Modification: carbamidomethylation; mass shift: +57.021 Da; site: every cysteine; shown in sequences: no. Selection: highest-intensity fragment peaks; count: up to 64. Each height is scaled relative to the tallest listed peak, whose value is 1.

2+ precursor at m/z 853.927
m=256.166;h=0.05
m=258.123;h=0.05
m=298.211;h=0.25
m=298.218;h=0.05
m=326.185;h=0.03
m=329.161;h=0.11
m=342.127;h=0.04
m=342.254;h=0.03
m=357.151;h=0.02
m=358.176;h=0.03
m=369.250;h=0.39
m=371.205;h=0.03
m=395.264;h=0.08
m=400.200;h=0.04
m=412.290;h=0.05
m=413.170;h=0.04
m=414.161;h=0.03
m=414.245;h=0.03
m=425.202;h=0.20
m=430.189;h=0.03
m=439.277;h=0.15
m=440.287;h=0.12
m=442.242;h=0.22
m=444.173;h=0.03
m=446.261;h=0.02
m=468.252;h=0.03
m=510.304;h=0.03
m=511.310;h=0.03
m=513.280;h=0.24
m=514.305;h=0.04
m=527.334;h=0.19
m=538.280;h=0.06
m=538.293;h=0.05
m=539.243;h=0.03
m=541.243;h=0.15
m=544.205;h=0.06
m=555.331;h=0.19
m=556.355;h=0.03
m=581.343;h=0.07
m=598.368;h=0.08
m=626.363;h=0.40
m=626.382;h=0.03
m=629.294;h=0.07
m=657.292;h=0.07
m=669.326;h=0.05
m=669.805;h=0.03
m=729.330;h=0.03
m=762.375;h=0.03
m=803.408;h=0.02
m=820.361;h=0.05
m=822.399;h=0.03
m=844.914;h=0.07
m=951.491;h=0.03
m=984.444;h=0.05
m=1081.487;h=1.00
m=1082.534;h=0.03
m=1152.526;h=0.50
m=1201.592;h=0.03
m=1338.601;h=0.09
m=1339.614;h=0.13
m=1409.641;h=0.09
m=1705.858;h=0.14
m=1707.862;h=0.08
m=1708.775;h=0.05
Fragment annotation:
y3 425.20
y4 538.29
y5 669.33
y8 984.44
y9 1081.49
y9++ 541.24
y10 1152.53
y11 1338.60
y11++ 669.81
y12 1409.64
b3 298.21
b4 369.25
b5 555.33
b6 626.36
a5 527.33
a6 598.37
precursor-H2O++ 844.91
int. AW 258.12
int. AWA 329.16
int. PDE 342.13
int. LAW 371.21
int. APDE 413.17
int. LAWA 442.24
int. PDEAM 544.21
int. PDEAMI 657.29
y11 isotope 1339.61
First choice: ALLAWAPDEAMIYDK 99%
Mods: none | Formula: C79H119N17O23S | Calculated monoisotopic mass: 1705.8385 Da | Explained intensity: 70% | Cleavages seen: 8 of 14 | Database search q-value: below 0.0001 | Protein match: ABC transporter ATP-binding protein (CCNA_00881, A0A0H3C816) | Residues: 80-94 | Species: Caulobacter vibrioides

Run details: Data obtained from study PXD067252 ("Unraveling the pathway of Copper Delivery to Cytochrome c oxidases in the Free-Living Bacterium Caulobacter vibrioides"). Sample: Caulobacter vibrioides NA1000. The sample: strain: NA1000; material: whole cells. Digestion of the proteins employed trypsin. The instrument was timsTOF Pro.